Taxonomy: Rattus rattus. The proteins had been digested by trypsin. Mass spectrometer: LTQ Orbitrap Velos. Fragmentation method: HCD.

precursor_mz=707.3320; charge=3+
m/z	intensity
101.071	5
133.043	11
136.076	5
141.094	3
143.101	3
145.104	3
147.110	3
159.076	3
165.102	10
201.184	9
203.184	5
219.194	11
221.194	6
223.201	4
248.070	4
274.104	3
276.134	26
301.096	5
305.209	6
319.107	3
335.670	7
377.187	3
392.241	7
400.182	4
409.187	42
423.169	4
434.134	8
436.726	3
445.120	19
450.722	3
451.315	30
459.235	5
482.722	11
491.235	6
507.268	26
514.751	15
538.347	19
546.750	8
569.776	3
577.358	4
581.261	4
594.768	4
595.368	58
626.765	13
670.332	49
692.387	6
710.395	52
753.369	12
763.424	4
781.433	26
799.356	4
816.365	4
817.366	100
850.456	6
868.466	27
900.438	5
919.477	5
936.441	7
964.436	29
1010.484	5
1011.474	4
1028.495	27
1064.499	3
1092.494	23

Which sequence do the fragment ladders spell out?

The neutral mass of the precursor (m/z 707.3320, 3+) is 2118.974 Da.

y series (read from the C-terminus; start 19.018, water plus a proton):
y1 451.315: +432.297 = K(+304.21)
y2 538.347: +87.032 = S
y3 595.368: +57.021 = G
y4 710.395: +115.027 = D
y5 781.433: +71.038 = A
y6 868.466: +87.033 = S
y7 1028.495: +160.029 = C(+57.02)
Mass difference, last y ion to MH+: 1091.49 = a stretch of undetermined residues

b series | from N-terminus | start H+ (1.007):
b1 392.241: +391.234 = S with the terminal +304.21
b2 507.268: +115.027 = D
b3 670.332: +163.064 = Y
b4 817.366: +147.034 = M(+15.99)
b5 964.436: +147.070 = F
b6 1092.494: +128.058 = Q

It matches (itraq8)-SDYM(ox)FQC(cam)SADGSK(itraq8), which is 2118.981 Da by calculation.

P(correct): 0.99
Fragment assignments: {"817.366": "b4", "595.368": "y3", "710.395": "y4", "670.332": "b3", "451.315": "y1", "964.436": "b5", "868.466": "y6", "1028.495": "y7", "276.134": "int. FQ", "507.268": "b2", "781.433": "y5", "1092.494": "b6", "538.347": "y2", "514.751": "y7++", "753.369": "b4-CH4SO", "133.043": "imm(C(cam))", "434.134": "int. C(cam)SAD", "936.441": "a5", "392.241": "b1", "692.387": "y4-H2O", "305.209": "cleaved tag", "850.456": "y6-H2O", "136.076": "imm(Y)", "301.096": "int. C(cam)SA-H2O", "101.071": "imm(Q)", "1010.484": "y7-H2O", "900.438": "b5-CH4SO", "248.070": "int. C(cam)S", "1011.474": "y7-NH3", "577.358": "y3-H2O", "763.424": "y5-H2O", "799.356": "b4-H2O", "423.169": "int. M(ox)FQ", "569.776": "y8-H2O++", "159.076": "int. SA", "319.107": "int. C(cam)SA", "1064.499": "a6", "274.104": "int. SAD"}